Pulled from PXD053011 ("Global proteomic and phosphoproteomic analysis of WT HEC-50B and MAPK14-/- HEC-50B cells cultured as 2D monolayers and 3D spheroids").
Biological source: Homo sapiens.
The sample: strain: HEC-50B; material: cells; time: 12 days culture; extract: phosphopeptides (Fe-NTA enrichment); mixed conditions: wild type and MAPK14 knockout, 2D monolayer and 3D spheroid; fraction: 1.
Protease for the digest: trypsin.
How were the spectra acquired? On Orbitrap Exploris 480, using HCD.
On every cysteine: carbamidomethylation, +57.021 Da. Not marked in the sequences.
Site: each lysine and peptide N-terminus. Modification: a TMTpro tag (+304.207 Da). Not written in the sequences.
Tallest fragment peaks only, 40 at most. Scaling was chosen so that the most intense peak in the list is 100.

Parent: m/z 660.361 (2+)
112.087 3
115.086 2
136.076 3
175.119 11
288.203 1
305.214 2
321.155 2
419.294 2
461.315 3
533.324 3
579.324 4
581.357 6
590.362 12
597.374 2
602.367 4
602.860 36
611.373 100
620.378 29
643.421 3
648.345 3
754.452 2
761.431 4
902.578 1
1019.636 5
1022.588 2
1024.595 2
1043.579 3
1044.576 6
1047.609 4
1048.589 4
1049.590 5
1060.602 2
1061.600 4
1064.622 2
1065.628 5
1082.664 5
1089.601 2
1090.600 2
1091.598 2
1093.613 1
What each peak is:
ion	m/z
y1	175.119
y5	579.324
b1	461.315
y2-NH3	321.155
y6-H3PO4	648.345
y7-H3PO4	761.431
b3-H3PO4	643.421
b7-H3PO4	1047.609
precursor-H3PO4++	611.373
R-NH3 immonium	112.087
Y immonium	136.076
tag ion	305.214
What it could be:
#1 RLS(ph)AGLYR 99%
PTMs: phosphorylation on S3 | Monoisotopic mass: 1318.7083 Da | Share of listed intensity explained: 49% | Backbone bonds with an ion: 3 of 7 | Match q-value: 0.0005 | Protein: NGFI-A-binding protein 1 (NAB1, Q13506) | Neutral mass: 1318.707 Da | Order not fixed by the main ion series: L2-S3, A4-Y7